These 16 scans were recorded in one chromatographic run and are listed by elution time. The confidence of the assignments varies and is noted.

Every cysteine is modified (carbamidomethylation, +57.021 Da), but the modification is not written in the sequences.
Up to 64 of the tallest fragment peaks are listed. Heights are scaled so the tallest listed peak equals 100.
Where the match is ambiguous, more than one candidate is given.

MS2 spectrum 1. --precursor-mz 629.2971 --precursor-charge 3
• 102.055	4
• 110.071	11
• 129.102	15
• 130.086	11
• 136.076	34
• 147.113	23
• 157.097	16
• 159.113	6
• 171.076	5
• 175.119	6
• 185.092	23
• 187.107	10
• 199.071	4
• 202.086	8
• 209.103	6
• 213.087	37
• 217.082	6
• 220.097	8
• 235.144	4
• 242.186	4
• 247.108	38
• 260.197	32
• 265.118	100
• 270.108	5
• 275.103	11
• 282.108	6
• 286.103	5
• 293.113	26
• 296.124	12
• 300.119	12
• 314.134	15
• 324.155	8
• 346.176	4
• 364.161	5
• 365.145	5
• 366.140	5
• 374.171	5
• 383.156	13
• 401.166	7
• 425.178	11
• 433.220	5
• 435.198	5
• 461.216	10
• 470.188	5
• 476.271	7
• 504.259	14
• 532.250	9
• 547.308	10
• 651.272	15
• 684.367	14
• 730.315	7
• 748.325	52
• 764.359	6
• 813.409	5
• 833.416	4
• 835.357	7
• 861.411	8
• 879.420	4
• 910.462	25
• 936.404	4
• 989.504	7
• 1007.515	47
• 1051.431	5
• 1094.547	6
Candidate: EYVSPDTSPPEHATDIK, probability 99%
Identified fragments:
mz,ion
265.118,a2
1007.515,y9
213.087,internal PD
136.076,imm. Y
260.197,y2
293.113,b2
910.462,y8
147.113,y1
185.092,internal SP
157.097,internal SP-CO
651.272,internal PEHATD
129.102,y1-H2O
314.134,internal PDT
684.367,y6
504.259,y9^2+
300.119,internal SPD
296.124,internal PDT-H2O
425.178,internal HATD
110.071,imm. H
275.103,b2-H2O
130.086,y1-NH3
547.308,y5
461.216,internal PPEH
187.107,internal VS
532.250,internal PPEHA
324.155,internal PPE
476.271,y4
401.166,internal SPDT
989.504,y9-H2O
1094.547,y10
217.082,internal DT
282.108,internal SPD-H2O
209.103,internal HA
159.113,internal VS-CO
813.409,y7
374.171,b3-H2O
364.161,internal PEH
435.198,internal PEHA
199.071,internal DT-H2O
242.186,y2-H2O
102.055,a1

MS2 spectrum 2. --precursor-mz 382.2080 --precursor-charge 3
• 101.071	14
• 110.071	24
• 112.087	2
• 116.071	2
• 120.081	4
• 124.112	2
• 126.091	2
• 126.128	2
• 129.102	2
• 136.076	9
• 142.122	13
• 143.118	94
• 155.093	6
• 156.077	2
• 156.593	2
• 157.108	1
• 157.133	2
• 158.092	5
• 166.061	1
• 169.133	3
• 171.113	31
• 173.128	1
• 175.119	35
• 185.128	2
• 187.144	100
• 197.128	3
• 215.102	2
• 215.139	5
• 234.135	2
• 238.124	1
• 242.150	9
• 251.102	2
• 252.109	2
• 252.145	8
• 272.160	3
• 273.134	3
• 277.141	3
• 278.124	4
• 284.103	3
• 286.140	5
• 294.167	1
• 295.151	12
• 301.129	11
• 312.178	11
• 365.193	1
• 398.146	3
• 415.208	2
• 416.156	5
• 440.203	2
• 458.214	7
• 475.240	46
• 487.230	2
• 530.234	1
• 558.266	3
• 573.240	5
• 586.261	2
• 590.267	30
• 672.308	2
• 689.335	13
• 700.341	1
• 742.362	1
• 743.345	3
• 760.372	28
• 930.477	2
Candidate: TIGIAVDYHR, probability 99%
Identified fragments:
mz,ion
187.144,a2
143.118,internal IG-CO
475.240,y3
175.119,y1
171.113,internal IG
590.267,y4
760.372,y6
110.071,imm. H
689.335,y5
295.151,y2-NH3
301.129,internal YH
312.178,y2
242.150,internal GIA
136.076,imm. Y
458.214,y3-NH3
286.140,internal AVD
158.092,y1-NH3
215.139,b2
573.240,y4-NH3
416.156,internal DYH
273.134,internal YH-CO
743.345,y6-NH3
197.128,b2-H2O
272.160,b3
157.133,internal IA-CO
112.087,imm. R-NH3
672.308,y5-NH3
156.593,y2^2+
185.128,internal IA
215.102,internal VD
930.477,y8
238.124,y3^2+
742.362,y6-H2O
157.108,y1-H2O
294.167,y2-H2O

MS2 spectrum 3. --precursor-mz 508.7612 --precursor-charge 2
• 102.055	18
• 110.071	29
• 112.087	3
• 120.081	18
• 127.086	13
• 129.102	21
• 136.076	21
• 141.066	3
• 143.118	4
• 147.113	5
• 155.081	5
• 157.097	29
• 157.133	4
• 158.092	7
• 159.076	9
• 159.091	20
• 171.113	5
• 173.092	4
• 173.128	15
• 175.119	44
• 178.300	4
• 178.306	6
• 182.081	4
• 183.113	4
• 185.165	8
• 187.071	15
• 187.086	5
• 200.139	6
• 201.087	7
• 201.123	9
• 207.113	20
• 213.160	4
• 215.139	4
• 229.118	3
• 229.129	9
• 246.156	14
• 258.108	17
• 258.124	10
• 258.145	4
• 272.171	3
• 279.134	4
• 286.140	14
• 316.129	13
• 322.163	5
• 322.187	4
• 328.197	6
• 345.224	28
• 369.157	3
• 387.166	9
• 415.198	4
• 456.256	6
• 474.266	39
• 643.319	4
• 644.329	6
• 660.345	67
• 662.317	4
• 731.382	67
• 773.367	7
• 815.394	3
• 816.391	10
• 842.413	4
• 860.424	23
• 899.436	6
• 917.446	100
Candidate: VGEAWEVAR, probability 99%
Identified fragments:
mz,ion
917.446,y8
731.382,y6
660.345,y5
175.119,y1
474.266,y4
157.097,b2
345.224,y3
860.424,y7
129.102,a2
159.091,imm. W
102.055,imm. E
258.108,internal GEA
187.071,internal GE
286.140,b3
246.156,y2
316.129,internal WE
258.124,internal AW
387.166,internal EAW
159.076,internal GE-CO
229.129,y2-NH3
201.123,internal EV-CO
158.092,y1-NH3
201.087,internal EA
328.197,y3-NH3
456.256,y4-H2O
899.436,y8-H2O
322.163,y5-NH3^2+
171.113,internal VA
258.145,a3
173.092,internal EA-CO
643.319,y5-NH3
415.198,internal WEV
143.118,internal VA-CO
229.118,internal EV
369.157,internal EAW-H2O
112.087,imm. R-NH3

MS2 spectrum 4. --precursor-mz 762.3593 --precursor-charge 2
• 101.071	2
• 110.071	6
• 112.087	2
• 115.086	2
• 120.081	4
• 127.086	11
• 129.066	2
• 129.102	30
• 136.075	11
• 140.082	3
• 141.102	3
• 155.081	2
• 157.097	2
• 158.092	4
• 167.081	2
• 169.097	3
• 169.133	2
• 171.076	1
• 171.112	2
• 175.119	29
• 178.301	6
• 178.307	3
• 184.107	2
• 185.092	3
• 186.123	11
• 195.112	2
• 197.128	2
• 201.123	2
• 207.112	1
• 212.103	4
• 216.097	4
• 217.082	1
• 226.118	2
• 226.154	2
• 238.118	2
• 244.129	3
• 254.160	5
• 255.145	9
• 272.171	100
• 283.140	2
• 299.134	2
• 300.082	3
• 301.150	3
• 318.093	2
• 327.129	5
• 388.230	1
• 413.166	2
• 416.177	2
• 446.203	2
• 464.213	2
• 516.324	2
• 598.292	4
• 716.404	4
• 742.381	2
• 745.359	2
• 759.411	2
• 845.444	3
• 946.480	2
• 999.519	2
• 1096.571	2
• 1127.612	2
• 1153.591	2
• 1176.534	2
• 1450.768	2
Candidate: YGKDDSLFPNDPR, probability 75%
Identified fragments:
mz,ion
272.171,y2
175.119,y1
186.123,internal GK
136.075,imm. Y
255.145,y2-NH3
327.129,internal PND
254.160,y2-H2O
212.103,internal PN
598.292,y5
158.092,y1-NH3
120.081,imm. F
301.150,internal GKD
300.082,internal DDS-H2O
244.129,internal KD
745.359,y6
464.213,b4
318.093,internal DDS
112.087,imm. R-NH3
446.203,b4-H2O
184.107,internal PN-CO
201.123,internal SL
416.177,internal GKDD

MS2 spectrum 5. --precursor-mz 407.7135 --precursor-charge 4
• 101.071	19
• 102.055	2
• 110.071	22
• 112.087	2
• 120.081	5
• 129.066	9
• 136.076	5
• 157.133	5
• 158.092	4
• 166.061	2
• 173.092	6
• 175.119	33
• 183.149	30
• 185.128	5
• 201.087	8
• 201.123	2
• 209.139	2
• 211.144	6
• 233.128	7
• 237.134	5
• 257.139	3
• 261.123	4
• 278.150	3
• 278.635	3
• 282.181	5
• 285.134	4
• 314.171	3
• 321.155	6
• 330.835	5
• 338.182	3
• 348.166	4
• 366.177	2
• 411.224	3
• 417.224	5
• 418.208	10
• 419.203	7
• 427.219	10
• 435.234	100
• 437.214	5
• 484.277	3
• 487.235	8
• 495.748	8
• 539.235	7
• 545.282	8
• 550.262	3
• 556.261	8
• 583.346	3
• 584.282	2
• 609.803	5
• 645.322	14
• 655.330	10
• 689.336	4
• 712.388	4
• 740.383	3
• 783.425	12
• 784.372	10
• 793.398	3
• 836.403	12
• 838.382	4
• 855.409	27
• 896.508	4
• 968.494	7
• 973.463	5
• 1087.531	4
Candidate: GAPIAEVHFRDPYR, probability 99%
Identified fragments:
mz,ion
435.234,y3
175.119,y1
183.149,internal PI-CO
110.071,imm. H
101.071,a2
645.322,y10^2+
836.403,y6-NH3
418.208,y3-NH3
427.219,y6^2+
129.066,b2
201.087,internal AE
495.748,y7^2+
487.235,y7-NH3^2+
545.282,y8^2+
556.261,internal HFRD
419.203,internal FRD
233.128,internal PY-CO
173.092,internal AE-CO
211.144,internal PI
321.155,y2-NH3
973.463,y7-NH3
609.803,y9^2+
417.224,y3-H2O
237.134,internal VH
185.128,internal IA
136.076,imm. Y
120.081,imm. F
157.133,internal IA-CO
437.214,internal AEVH
330.835,y7^3+
282.181,internal API
348.166,internal EVH-H2O
261.123,internal PY
689.336,y5-NH3
158.092,y1-NH3
285.134,internal HF
550.262,y4
411.224,internal PIAE
338.182,y2
314.171,internal IAE
257.139,internal HF-CO
112.087,imm. R-NH3
102.055,imm. E
366.177,internal EVH
209.139,internal VH-CO

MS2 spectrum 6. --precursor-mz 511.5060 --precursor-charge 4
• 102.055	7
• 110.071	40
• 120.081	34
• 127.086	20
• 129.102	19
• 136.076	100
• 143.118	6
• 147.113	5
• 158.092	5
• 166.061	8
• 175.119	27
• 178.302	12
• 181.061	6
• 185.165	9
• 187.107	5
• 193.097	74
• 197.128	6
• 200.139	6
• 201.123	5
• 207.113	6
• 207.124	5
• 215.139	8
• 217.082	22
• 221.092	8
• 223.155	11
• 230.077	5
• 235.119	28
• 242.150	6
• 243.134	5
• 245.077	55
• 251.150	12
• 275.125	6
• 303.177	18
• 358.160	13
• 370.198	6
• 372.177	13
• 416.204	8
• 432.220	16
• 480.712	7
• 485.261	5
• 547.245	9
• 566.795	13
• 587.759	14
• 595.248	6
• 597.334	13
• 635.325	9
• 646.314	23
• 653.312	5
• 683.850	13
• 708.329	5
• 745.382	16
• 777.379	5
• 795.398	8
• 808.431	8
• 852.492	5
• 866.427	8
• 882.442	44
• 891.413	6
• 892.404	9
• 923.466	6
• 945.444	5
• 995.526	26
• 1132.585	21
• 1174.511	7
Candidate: GYDELVPHHIHVVDEQR, probability 99%
Identified fragments:
mz,ion
136.076,imm. Y
193.097,a2
245.077,internal DE
882.442,y7
110.071,imm. H
235.119,internal PH
175.119,y1
995.526,y8
646.314,y5
217.082,internal DE-CO
1132.585,y9
303.177,y2
745.382,y6
432.220,y3
358.160,internal DEL
683.850,y11^2+
372.177,internal PHH
566.795,y9^2+
251.150,internal HI
223.155,internal HI-CO
547.245,y4
635.325,y10^2+
215.139,internal EL-CO
221.092,b2
102.055,imm. E
197.128,internal VP
275.125,internal HH
243.134,internal EL
207.124,internal PH-CO
158.092,y1-NH3
485.261,internal PHHI

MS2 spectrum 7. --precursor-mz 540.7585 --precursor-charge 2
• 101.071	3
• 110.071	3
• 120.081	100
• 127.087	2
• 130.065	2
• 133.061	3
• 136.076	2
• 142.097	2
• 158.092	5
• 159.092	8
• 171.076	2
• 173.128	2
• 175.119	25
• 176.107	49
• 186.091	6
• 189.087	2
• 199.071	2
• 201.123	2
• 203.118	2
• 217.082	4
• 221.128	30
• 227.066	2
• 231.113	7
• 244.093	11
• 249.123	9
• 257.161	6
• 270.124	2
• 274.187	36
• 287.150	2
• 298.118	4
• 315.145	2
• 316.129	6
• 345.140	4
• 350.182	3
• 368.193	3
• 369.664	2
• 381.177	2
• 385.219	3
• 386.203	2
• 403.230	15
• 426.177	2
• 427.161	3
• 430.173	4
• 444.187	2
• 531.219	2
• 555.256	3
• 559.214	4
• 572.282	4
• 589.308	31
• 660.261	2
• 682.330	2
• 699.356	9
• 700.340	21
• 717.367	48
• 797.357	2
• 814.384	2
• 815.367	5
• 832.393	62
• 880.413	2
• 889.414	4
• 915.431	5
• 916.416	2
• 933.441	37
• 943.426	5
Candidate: FTDQWEVR, probability 99%
Identified fragments:
mz,ion
120.081,imm. F
832.393,y6
717.367,y5
933.441,y7
274.187,y2
589.308,y4
221.128,a2
175.119,y1
700.340,y5-NH3
403.230,y3
244.093,internal DQ
699.356,y5-H2O
249.123,b2
159.092,imm. W
231.113,b2-H2O
257.161,y2-NH3
316.129,internal WE
915.431,y7-H2O
815.367,y6-NH3
158.092,y1-NH3
559.214,internal DQWE
572.282,y4-NH3
217.082,internal TD
345.140,internal TDQ
430.173,internal DQW
298.118,internal WE-H2O
101.071,imm. Q
350.182,y5-H2O^2+
385.219,y3-H2O
814.384,y6-H2O
386.203,y3-NH3
531.219,internal TDQW
189.087,internal TD-CO
444.187,internal QWE
199.071,internal TD-H2O
916.416,y7-NH3
426.177,internal QWE-H2O
287.150,internal QW-CO
315.145,internal QW

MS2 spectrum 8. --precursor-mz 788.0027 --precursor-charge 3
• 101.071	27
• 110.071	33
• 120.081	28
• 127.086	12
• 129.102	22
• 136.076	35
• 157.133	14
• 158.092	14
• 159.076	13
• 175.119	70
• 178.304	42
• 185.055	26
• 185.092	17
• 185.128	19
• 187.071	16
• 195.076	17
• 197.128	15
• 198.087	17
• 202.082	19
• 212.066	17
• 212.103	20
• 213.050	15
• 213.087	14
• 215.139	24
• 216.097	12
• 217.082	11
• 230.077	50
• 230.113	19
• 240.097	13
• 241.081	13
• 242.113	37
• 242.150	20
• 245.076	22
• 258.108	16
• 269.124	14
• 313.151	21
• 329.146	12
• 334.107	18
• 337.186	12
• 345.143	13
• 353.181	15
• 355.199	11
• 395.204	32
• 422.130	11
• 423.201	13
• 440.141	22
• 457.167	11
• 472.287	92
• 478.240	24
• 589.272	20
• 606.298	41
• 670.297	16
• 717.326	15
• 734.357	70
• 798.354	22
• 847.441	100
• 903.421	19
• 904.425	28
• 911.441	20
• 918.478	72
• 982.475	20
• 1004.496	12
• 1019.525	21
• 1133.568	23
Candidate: DNSGTIDEGEM(ox)NTALQQM(ox)GYR, probability 90%
Identified fragments:
mz,ion
847.441,y7-CH4SO
918.478,y8-CH4SO
734.357,y6-CH4SO
175.119,y1
230.077,b2
606.298,y5-CH4SO
136.076,imm. Y
395.204,y3
101.071,imm. Q
478.240,y4-CH4SO
1133.568,y10-CH4SO
798.354,y6
1019.525,y9-CH4SO
982.475,y8
911.441,y7
202.082,a2
334.107,internal GEM(ox)
212.066,b2-H2O
670.297,y5
213.050,b2-NH3
158.092,y1-NH3
457.167,b5-H2O

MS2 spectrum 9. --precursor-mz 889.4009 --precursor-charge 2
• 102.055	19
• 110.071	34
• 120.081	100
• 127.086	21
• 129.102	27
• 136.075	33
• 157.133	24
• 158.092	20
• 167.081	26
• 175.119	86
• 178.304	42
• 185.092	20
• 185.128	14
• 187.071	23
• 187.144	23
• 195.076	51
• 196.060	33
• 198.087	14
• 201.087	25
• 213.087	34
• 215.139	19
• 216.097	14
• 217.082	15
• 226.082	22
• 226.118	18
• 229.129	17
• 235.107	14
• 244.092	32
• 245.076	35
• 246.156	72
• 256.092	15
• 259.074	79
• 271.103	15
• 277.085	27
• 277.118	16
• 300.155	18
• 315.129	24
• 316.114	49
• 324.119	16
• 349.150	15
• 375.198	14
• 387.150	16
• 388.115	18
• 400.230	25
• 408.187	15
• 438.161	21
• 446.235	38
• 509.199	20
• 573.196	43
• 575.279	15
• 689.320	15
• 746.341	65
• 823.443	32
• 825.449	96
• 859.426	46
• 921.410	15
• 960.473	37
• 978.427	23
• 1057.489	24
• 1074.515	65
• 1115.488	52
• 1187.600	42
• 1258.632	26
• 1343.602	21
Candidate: EM(ox)ENALNTLGNEAEAR, probability 99%
Identified fragments:
mz,ion
175.119,y1
259.074,b2-H2O
246.156,y2
1074.515,y10
746.341,y7
859.426,y8
573.196,b5-H2O
1187.600,y11
446.235,y4
960.473,y9
213.087,b2-CH4SO
277.085,b2
1258.632,y12
315.129,internal ENA
1057.489,y10-NH3
158.092,y1-NH3
102.055,a1
388.115,b3-H2O
229.129,y2-NH3
575.279,y5
689.320,y6
375.198,y3

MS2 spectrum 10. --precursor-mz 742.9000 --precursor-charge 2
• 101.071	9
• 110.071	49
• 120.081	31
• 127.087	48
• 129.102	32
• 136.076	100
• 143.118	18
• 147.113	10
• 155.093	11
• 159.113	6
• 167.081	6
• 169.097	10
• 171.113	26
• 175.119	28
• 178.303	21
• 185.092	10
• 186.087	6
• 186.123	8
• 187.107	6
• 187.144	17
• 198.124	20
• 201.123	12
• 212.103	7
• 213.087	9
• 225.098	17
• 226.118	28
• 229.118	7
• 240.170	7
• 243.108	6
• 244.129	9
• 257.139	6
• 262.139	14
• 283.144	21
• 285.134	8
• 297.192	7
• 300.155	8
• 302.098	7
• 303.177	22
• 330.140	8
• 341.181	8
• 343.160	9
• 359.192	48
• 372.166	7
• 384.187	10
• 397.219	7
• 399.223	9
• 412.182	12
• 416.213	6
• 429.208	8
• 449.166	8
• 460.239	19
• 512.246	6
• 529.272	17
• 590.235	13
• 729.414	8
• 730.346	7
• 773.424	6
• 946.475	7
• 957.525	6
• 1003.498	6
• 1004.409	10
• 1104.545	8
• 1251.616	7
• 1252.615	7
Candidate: VSGANVEVAVVTPDK, probability 99%
Identified fragments:
mz,ion
359.192,y3
129.102,y1-H2O
226.118,b3-H2O
460.239,y4
262.139,y2
412.182,b5-NH3
147.113,y1
169.097,b2-H2O
399.223,internal VEVA
343.160,internal NVE
244.129,b3
429.208,b5
300.155,internal EVA
330.140,internal SGAN
729.414,y7
341.181,y3-H2O
159.113,a2
187.107,b2
243.108,internal GAN
957.525,y9

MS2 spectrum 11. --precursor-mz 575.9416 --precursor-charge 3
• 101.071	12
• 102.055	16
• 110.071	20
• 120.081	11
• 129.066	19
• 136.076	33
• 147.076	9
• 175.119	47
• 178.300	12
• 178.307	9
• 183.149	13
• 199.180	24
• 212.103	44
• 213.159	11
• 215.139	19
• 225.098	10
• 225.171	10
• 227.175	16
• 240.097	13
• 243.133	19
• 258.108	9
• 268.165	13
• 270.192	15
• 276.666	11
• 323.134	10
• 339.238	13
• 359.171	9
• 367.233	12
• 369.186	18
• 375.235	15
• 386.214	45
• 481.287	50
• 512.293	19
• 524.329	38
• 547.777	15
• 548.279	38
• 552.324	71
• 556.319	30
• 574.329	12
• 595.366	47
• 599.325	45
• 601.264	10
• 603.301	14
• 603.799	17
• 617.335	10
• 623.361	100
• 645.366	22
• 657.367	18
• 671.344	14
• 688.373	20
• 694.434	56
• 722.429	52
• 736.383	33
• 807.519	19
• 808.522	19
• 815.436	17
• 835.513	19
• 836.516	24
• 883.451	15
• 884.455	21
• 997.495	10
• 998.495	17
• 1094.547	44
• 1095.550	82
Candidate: QTLEM(ox)YESATGIPNR, probability 90%
Identified fragments:
mz,ion
175.119,y1
386.214,y3
212.103,b2-H2O
136.076,imm. Y
556.319,y5
369.186,y3-NH3
657.367,y6
815.436,y8
102.055,imm. E
101.071,a1
601.264,b5-H2O
Likely interfering peptide: RIPNAAVLLEQPNFHSHTVR/4 at m/z 575.57, with b2 270.192, y3 375.235, b4 481.287, y4 512.293, b5 552.324, y5 599.325, b6 623.361, b7 722.429, y6 736.383, b8 835.513, y7 883.451, y8 997.495, y9 1094.547

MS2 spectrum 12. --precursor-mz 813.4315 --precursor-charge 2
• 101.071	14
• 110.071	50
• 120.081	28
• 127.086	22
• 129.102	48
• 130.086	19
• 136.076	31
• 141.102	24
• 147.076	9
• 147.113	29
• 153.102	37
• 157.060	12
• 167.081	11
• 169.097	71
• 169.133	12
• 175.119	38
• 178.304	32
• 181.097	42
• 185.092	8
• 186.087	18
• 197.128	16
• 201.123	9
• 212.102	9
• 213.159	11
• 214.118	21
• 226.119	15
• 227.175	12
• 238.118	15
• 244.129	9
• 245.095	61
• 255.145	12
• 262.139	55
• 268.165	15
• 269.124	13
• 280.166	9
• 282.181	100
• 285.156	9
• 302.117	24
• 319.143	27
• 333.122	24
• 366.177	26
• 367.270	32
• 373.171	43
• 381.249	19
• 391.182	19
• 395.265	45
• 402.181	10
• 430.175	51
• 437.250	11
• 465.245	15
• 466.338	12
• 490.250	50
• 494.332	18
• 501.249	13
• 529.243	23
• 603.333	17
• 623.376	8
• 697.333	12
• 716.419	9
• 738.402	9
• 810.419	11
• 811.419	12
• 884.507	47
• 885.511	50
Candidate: VNPM(ox)GQVPALIVEDK, probability 99%
Identified fragments:
mz,ion
282.181,internal PAL
262.139,y2
430.175,internal PM(ox)GQ
490.250,y4
885.511,y8 iso1
129.102,y1-H2O
884.507,y8
395.265,internal PALI
373.171,y3-H2O
147.113,y1
333.122,internal M(ox)GQ
302.117,internal PM(ox)G
529.243,internal PM(ox)GQV
214.118,b2
130.086,y1-NH3
381.249,internal VPAL
391.182,y3
494.332,internal PALIV
603.333,y5
268.165,internal VPA
101.071,imm. Q
716.419,y6
285.156,internal GQV
244.129,y2-H2O
623.376,internal PALIVE

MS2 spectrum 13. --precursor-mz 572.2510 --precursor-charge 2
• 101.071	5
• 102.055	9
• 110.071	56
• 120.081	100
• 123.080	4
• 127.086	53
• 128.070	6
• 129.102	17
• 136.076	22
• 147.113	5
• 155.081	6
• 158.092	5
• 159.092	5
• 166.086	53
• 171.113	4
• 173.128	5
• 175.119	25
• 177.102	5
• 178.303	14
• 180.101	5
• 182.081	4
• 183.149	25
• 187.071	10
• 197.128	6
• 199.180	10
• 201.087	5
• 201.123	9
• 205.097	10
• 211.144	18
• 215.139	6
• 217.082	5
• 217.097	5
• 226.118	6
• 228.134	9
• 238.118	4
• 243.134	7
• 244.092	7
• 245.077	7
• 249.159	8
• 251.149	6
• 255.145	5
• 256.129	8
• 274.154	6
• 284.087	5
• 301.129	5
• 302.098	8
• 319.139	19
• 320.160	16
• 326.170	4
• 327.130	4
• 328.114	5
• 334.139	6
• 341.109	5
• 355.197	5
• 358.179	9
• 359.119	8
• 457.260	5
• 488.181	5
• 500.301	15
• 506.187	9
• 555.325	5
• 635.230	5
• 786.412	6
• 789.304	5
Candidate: none found

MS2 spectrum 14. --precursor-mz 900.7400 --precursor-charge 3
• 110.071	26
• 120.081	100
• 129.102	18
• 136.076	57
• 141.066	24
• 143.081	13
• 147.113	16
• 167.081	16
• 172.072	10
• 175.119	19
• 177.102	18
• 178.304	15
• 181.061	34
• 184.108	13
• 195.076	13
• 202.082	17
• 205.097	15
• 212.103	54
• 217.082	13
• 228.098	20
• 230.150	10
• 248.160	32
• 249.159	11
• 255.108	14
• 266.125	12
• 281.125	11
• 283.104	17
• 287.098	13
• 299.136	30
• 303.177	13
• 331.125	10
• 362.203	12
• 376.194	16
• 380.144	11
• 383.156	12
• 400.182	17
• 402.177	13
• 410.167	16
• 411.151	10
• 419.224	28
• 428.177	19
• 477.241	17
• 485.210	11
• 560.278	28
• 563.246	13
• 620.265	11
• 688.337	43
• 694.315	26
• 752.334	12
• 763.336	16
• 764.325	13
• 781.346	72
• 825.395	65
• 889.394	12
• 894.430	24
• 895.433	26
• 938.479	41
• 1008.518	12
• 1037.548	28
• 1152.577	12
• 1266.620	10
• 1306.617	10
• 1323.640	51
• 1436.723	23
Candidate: AGFGNPNSEYYLGNDVLHQM(ox)TNSR, probability 80%
Identified fragments:
mz,ion
120.081,imm. F
825.395,y7-CH4SO
136.076,imm. Y
1323.640,y12-CH4SO
688.337,y6-CH4SO
938.479,y8-CH4SO
299.136,internal PNS
560.278,y5-CH4SO
1037.548,y9-CH4SO
110.071,imm. H
694.315,y12^2+
1436.723,y13-CH4SO
175.119,y1
428.177,internal PNSE
477.241,y4
400.182,internal LGND
376.194,y3
287.098,internal GND
752.334,y6
1152.577,y10-CH4SO
889.394,y7
281.125,internal PNS-H2O
380.144,internal SEY
331.125,internal NSE
1266.620,y11-CH4SO

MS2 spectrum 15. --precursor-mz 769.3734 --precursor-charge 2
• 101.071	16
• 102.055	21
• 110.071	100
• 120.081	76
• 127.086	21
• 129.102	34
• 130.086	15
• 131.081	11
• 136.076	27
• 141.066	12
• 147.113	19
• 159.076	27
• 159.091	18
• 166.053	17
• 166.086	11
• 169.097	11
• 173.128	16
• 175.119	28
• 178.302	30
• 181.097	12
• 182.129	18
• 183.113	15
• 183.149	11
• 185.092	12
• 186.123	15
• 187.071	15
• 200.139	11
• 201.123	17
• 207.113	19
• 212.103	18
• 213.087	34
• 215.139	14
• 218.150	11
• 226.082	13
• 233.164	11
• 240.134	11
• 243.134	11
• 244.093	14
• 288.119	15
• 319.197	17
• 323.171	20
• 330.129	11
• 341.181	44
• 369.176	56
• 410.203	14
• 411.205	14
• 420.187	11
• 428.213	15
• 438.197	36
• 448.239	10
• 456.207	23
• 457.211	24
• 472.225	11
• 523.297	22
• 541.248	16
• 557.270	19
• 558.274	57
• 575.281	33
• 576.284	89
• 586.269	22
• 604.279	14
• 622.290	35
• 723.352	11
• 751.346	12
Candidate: TGENVEEAFLETAK, probability 90%
Identified fragments:
mz,ion
120.081,imm. F
129.102,y1-H2O
159.076,b2
102.055,imm. E
147.113,y1
201.123,y2-NH3
319.197,y3
130.086,y1-NH3
288.119,b3
141.066,b2-H2O
200.139,y2-H2O
218.150,y2
131.081,a2
448.239,y4

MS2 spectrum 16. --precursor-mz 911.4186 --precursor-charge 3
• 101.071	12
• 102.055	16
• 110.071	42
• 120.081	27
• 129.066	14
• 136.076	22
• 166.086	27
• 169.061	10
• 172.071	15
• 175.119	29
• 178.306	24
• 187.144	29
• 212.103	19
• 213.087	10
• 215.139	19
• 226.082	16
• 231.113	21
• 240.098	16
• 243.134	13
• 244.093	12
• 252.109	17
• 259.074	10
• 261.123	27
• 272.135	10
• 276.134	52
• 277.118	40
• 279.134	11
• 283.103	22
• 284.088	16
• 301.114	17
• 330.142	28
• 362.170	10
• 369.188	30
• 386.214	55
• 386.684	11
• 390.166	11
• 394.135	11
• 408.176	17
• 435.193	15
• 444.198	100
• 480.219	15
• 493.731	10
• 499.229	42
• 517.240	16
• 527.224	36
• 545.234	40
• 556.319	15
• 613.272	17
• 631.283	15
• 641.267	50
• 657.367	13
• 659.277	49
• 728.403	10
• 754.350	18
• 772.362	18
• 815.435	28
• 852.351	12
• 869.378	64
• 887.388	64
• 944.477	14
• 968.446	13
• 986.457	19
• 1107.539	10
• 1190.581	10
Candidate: TLTEM(ox)TEATQNLEM(ox)YESATGIPNR, probability 90%
Identified fragments:
mz,ion
386.214,y3
369.188,y3-NH3
175.119,y1
187.144,a2
815.435,y8
136.076,imm. Y
215.139,b2
102.055,imm. E
556.319,y5
944.477,y9
657.367,y6
101.071,imm. Q
272.135,y2-NH3
728.403,y7
1190.581,y11-CH4SO
1107.539,y10

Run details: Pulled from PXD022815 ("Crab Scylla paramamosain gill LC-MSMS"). The sample under study is from Scylla paramamosain. The proteins had been digested by trypsin. Tandem mass spectra were obtained on Orbitrap Fusion Lumos by means of HCD fragmentation.